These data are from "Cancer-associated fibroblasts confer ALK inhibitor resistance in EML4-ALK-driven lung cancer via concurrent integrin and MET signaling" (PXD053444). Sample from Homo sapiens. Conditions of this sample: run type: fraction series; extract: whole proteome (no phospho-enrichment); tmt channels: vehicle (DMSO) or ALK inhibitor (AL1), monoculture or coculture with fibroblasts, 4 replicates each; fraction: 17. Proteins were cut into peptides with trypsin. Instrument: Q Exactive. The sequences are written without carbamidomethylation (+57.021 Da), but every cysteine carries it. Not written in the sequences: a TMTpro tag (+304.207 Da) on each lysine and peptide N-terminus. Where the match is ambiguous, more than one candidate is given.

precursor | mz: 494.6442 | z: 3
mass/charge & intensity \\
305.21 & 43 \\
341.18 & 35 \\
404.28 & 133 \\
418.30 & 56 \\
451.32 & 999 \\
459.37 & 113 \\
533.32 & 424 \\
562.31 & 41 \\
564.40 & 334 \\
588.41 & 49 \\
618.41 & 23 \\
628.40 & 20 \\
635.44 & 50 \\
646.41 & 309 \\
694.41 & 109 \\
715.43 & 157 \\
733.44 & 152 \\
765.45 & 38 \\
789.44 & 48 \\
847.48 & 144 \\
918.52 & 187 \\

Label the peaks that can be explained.
451.32 = y1 | 564.40 = y2 | 635.44 = y3 | 404.28 = b1 | 533.32 = b2 | 646.41 = b3 | 733.44 = b4 | 847.48 = b5 | 918.52 = b6 | 628.40 = b3-H2O | 715.43 = b4-H2O | 618.41 = a3 | 305.21 = cleaved tag

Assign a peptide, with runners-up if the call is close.
VEISNAIK
Match confidence: 0.99
Runners-up: -